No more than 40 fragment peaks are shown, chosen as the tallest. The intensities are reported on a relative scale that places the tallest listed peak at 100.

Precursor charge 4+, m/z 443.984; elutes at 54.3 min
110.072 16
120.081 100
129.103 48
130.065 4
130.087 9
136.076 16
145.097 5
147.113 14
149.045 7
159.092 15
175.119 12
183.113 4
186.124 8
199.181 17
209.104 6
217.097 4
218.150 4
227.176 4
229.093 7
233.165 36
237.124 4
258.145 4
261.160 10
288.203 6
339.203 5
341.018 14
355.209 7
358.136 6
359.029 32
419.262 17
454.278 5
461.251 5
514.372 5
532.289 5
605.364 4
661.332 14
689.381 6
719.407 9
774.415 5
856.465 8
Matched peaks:
mz,ion
147.113,y1
419.262,y4
605.364,y6
719.407,y7
856.465,y8
261.160,b2
129.103,y1-18
130.087,y1-17
233.165,a2
186.124,internal GK
229.093,internal NN
358.136,internal NNE
110.072,imm. H
120.081,imm. F
159.092,imm. W
Proposed peptides:
1) IFINNEWHNSVSGKK [0.90]
Elemental formula: C80H121N23O23 | Calculated monoisotopic mass: 1771.9006 Da | Share of listed intensity explained: 61% | Backbone bonds with an ion: 6 of 14 | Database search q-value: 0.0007 | From protein: Aldehyde dehydrogenase 1A1 (Aldh1a1, P24549) | Species: Mus musculus | Order not fixed by the main ion series: I1-F2, I3-W7, S10-V11, S12-K14

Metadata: The sample was prepared from Mus musculus. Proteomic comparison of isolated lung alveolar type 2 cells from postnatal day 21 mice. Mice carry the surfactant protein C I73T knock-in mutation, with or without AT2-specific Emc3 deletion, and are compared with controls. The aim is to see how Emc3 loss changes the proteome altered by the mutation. Experimental condition: strain: C57BL/6J; material: isolated lung alveolar type 2 cells; genotype: wild type (WT/CreERT). Proteins were proteolysed with trypsin. Data were collected with HCD fragmentation on Q Exactive HF.